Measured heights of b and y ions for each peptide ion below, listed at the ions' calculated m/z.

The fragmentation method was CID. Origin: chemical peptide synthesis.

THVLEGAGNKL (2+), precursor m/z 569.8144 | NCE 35
(900.51, 100.0)(y9) (801.45, 71.0)(y8) (338.18, 66.2)(b3) (239.11, 65.9)(b2) (559.32, 32.5)(y6) (688.36, 25.5)(y7)
(519.29, 24.3)(y10^2+) (504.27, 23.9)(b10^2+) (708.37, 23.9)(b7) (580.31, 21.0)(b5) (879.43, 20.8)(b9) (451.27, 20.3)(b4)
(765.39, 9.1)(b8) (431.26, 8.8)(y4) (637.33, 5.9)(b6) (502.30, 5.6)(y5) (260.20, 4.7)(y2) (1007.53, 2.2)(b10)
(374.24, 1.9)(y3) (440.22, 0.9)(b9^2+) (450.76, 0.4)(y9^2+) (1037.57, 0.2)(y10) (401.23, 0.1)(y8^2+) (251.65, 0.1)(y5^2+)
(280.16, 0.1)(y6^2+)

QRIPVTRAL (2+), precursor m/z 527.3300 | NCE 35
(461.78, 100.0)(b8^2+) (656.41, 78.1)(y6) (426.26, 61.8)(b7^2+) (769.49, 54.1)(y7) (285.17, 26.3)(b2) (594.37, 14.9)(b5)
(398.25, 13.5)(b3) (328.71, 9.5)(y6^2+) (460.29, 9.4)(y4) (695.42, 7.3)(b6) (463.30, 5.8)(y8^2+) (495.30, 5.1)(b4)
(922.56, 4.3)(b8) (559.36, 3.7)(y5) (203.14, 2.9)(y2) (359.24, 2.9)(y3) (385.25, 1.5)(y7^2+) (348.21, 1.3)(b6^2+)
(925.59, 0.5)(y8) (280.18, 0.5)(y5^2+) (851.52, 0.3)(b7) (248.16, 0.3)(b4^2+) (297.69, 0.1)(b5^2+)

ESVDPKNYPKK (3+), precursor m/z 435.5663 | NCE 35
(437.76, 100.0)(y7^2+) (495.27, 10.8)(y8^2+) (544.81, 10.7)(y9^2+) (649.37, 9.5)(y5) (372.26, 8.3)(y3) (579.79, 4.4)(b10^2+)
(535.32, 2.8)(y4) (389.23, 2.6)(y6^2+) (147.11, 2.5)(y1) (777.46, 2.0)(y6) (588.32, 1.9)(y10^2+) (217.08, 1.8)(b2)
(325.19, 1.1)(y5^2+) (186.63, 0.8)(y3^2+) (316.15, 0.7)(b3) (268.17, 0.7)(y4^2+) (275.21, 0.4)(y2) (515.75, 0.3)(b9^2+)
(467.22, 0.2)(b8^2+) (528.23, 0.2)(b5) (656.33, 0.1)(b6) (770.37, 0.1)(b7) (874.51, 0.1)(y7) (138.11, 0.1)(y2^2+)
(328.67, 0.1)(b6^2+) (989.54, 0.1)(y8) (933.43, 0.1)(b8)

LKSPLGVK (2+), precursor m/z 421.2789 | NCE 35
(600.37, 100.0)(y6) (242.19, 21.0)(b2) (513.34, 13.6)(y5) (364.74, 13.3)(y7^2+) (329.22, 4.2)(b3) (728.47, 3.9)(y7)
(695.45, 2.6)(b7) (303.20, 1.5)(y3) (147.11, 1.4)(y1) (416.29, 0.5)(y4) (539.36, 0.4)(b5) (596.38, 0.3)(b6)
(300.69, 0.3)(y6^2+) (246.18, 0.3)(y2) (270.18, 0.2)(b5^2+) (426.27, 0.2)(b4) (298.69, 0.1)(b6^2+) (257.17, 0.1)(y5^2+)

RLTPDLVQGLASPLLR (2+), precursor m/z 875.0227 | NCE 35
(1166.73, 100.0)(y11) (583.32, 55.7)(b5) (1251.71, 14.0)(b12) (1574.93, 12.5)(b15) (1378.81, 9.6)(y13) (1164.67, 8.8)(b11)
(826.51, 7.8)(y8) (1592.94, 5.9)(y15) (1053.64, 5.9)(y10) (923.53, 5.7)(b8) (1461.84, 5.6)(b14) (795.47, 5.5)(b7)
(954.57, 5.4)(y9) (1093.64, 5.0)(b10) (980.55, 4.7)(b9) (1479.85, 4.7)(y14) (498.34, 4.2)(y4) (696.40, 3.8)(b6)
(585.37, 3.2)(y5) (656.41, 2.8)(y6) (769.49, 2.8)(y7) (582.84, 2.6)(b11^2+) (740.43, 2.2)(y14^2+) (490.78, 1.9)(b9^2+)
(371.24, 1.8)(b3) (468.29, 1.6)(b4) (547.32, 1.5)(b10^2+) (731.42, 1.4)(b14^2+) (1281.75, 1.4)(y12) (787.97, 0.9)(b15^2+)
(288.20, 0.9)(y2) (270.19, 0.8)(b2) (689.91, 0.6)(y13^2+) (641.38, 0.6)(y12^2+) (674.88, 0.6)(b13^2+) (626.36, 0.4)(b12^2+)
(1348.76, 0.4)(b13) (462.27, 0.3)(b8^2+) (527.32, 0.3)(y10^2+) (477.79, 0.1)(y9^2+) (401.29, 0.1)(y3) (413.76, 0.1)(y8^2+)

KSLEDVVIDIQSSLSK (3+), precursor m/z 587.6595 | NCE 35
(771.42, 100.0)(b7) (649.35, 98.7)(y6) (521.29, 74.3)(y5) (556.81, 71.3)(b10^2+) (500.27, 60.4)(b9^2+) (664.36, 56.0)(b12^2+)
(877.46, 55.9)(y8) (999.54, 52.5)(b9) (495.78, 52.1)(y9^2+) (620.84, 45.0)(b11^2+) (434.26, 43.2)(y4) (807.93, 43.1)(b15^2+)
(672.36, 34.5)(b6) (764.42, 31.3)(b14^2+) (884.51, 25.6)(b8) (762.44, 25.1)(y7) (442.76, 24.0)(b8^2+) (990.55, 21.9)(y9)
(381.72, 17.8)(y7^2+) (439.23, 17.8)(y8^2+) (234.14, 16.7)(y2) (386.22, 16.6)(b7^2+) (347.23, 11.1)(y3) (707.87, 10.9)(b13^2+)
(545.31, 10.2)(y10^2+) (325.18, 8.2)(y6^2+) (1112.62, 4.9)(b10) (573.29, 4.6)(b5) (773.42, 4.6)(y14^2+) (816.94, 3.1)(y15^2+)
(216.13, 1.9)(b2) (329.22, 1.7)(b3) (458.26, 1.7)(b4) (336.68, 1.4)(b6^2+) (1089.61, 1.3)(y10) (594.85, 0.4)(y11^2+)
(652.36, 0.3)(y12^2+) (261.15, 0.2)(y5^2+) (1414.74, 0.1)(b13) (1303.71, 0.1)(y12)

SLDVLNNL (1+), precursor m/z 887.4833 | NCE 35
(756.39, 100.0)(b7) (528.30, 72.8)(b5) (642.35, 60.1)(b6) (473.27, 56.8)(y4) (687.37, 22.0)(y6) (415.22, 21.4)(b4)
(316.15, 17.5)(b3) (572.34, 16.6)(y5) (360.19, 11.3)(y3) (800.45, 0.8)(y7)

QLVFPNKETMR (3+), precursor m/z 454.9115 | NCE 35
(438.22, 100.0)(y7^2+) (511.76, 65.1)(y8^2+) (561.29, 20.2)(y9^2+) (536.25, 6.4)(y4) (407.21, 4.9)(y3) (341.22, 3.2)(b3)
(242.15, 3.1)(b2) (617.83, 2.7)(y10^2+) (488.29, 2.5)(b4) (389.70, 2.3)(y6^2+) (175.12, 1.8)(y1) (478.76, 1.6)(b8^2+)
(414.24, 1.0)(b7^2+) (306.16, 1.0)(y2) (529.29, 0.6)(b9^2+) (664.34, 0.6)(y5) (778.39, 0.5)(y6) (594.81, 0.5)(b10^2+)
(268.63, 0.4)(y4^2+) (699.38, 0.4)(b6) (204.11, 0.2)(y3^2+) (875.44, 0.1)(y7)

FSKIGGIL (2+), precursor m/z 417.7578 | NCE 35
(703.41, 100.0)(b7) (600.41, 59.9)(y6) (687.44, 33.1)(y7) (235.11, 24.4)(b2) (132.10, 22.2)(y1) (352.21, 14.0)(b7^2+)
(590.33, 7.8)(b6) (476.29, 7.5)(b4) (472.31, 7.2)(y5) (363.20, 4.9)(b3) (533.31, 4.5)(b5) (245.19, 3.9)(y2)
(359.23, 3.8)(y4) (302.21, 1.3)(y3) (295.67, 0.2)(b6^2+)

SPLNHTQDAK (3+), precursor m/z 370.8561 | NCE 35
(447.21, 100.0)(b8^2+) (218.15, 47.3)(y2) (463.74, 45.4)(y8^2+) (512.26, 20.3)(y9^2+) (350.17, 11.7)(y6^2+) (407.20, 10.3)(y7^2+)
(185.09, 9.8)(b2) (482.73, 7.1)(b9^2+) (333.18, 5.9)(y3) (275.14, 5.3)(b5^2+) (325.67, 5.2)(b6^2+) (147.11, 4.6)(y1)
(298.18, 4.4)(b3) (562.28, 3.5)(y5) (461.24, 2.7)(y4) (549.28, 1.7)(b5) (231.12, 1.3)(y4^2+) (167.09, 1.3)(y3^2+)
(412.22, 0.7)(b4) (699.34, 0.7)(y6) (650.33, 0.3)(b6) (813.38, 0.3)(y7) (778.38, 0.2)(b7)